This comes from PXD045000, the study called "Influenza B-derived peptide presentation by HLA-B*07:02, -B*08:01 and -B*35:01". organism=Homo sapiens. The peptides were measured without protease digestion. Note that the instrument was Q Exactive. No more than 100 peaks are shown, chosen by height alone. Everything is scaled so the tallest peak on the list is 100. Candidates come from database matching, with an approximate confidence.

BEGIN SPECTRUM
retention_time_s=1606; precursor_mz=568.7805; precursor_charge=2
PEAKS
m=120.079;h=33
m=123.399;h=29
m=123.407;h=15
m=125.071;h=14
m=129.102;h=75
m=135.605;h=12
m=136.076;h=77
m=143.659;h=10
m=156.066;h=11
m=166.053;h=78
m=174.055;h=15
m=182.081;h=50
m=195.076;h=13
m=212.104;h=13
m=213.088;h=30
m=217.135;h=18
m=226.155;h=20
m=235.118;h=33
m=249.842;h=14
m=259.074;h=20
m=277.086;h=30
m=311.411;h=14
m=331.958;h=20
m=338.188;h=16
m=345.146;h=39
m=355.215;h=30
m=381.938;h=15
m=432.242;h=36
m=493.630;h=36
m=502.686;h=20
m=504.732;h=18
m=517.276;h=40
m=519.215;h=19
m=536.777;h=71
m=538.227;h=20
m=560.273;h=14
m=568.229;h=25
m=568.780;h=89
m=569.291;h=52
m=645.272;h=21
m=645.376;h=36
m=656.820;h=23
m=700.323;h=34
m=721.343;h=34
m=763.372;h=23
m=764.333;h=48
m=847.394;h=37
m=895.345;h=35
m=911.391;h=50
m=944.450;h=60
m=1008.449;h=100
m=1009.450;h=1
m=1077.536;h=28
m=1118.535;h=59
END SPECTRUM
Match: KPFGSKM[Oxidation]YY
Confidence: firm, 99%
Modifications: oxidation on M7
Formula: C54H77N11O14S
Calculated mass: 1135.5372 Da
Matched intensity: 46%
Backbone bonds with an ion: 7 of 8
Source protein: CCR4-NOT transcription complex subunit 1 (CNOT1, A5YKK6)
Position in protein: 944-952
Species: Homo sapiens
Precursor neutral mass: 1135.546 Da
Order not shown by the fragments: G4-S5
Annotation:
120.079: imm(F)
136.076: imm(Y)
182.081: y1
226.155: b2
345.146: y2
355.215: b3-H2O
504.732: y8++
517.276: b5
536.777: parent-CH4SO++
560.273: parent-NH3++
568.780: parent++
645.376: b6
764.333: y6
847.394: y7-CH4SO
911.391: y7
944.450: y8-CH4SO
1008.449: y8
1009.450: y8 iso1